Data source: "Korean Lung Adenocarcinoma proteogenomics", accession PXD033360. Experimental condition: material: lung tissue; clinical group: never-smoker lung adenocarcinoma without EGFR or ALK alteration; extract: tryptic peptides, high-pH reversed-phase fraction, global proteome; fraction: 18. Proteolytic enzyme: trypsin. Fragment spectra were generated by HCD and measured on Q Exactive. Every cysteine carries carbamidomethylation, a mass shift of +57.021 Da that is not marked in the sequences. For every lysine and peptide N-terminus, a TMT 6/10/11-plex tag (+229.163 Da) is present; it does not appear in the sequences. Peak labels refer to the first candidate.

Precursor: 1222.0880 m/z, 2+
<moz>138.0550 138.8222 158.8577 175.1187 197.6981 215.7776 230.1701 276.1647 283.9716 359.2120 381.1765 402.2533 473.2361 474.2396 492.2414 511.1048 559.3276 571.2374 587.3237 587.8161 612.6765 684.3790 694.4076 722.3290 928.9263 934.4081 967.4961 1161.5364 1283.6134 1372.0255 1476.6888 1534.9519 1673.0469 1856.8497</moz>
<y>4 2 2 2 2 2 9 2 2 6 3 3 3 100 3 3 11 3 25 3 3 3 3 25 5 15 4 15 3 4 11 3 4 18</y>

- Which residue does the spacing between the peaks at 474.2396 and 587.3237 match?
  Peak-to-peak difference 113.0841; matches leucine or isoleucine (L/I), residue mass 113.0841.

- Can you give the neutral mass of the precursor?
  2442.161 Da, obtained as 2 × (m/z − 1.00728).

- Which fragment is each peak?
  175.1187 y1 +R, 276.1647 y2 +T, 492.2414 y4 +SE, 722.3290 y6 +TE, 934.4081 y8 +PD, 1161.5364 y10 +QV, 1476.6888 y13 +LSD, 1856.8497 y17, 928.9263 y17++, 359.2120 b1 +E, 474.2396 b2 +D, 587.3237 b3 +I, 684.3790 b4 +P, 967.4961 b7 +PAD, 559.3276 a3, 381.1765 internal PPAD, 230.1701 intact tag

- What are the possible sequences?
  EDIPPADLSDQVPDTESETR 99%

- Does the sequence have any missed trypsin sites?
  No site was missed.

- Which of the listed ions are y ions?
  y1, y2, y4, y6, y8, y10, y13 and y17.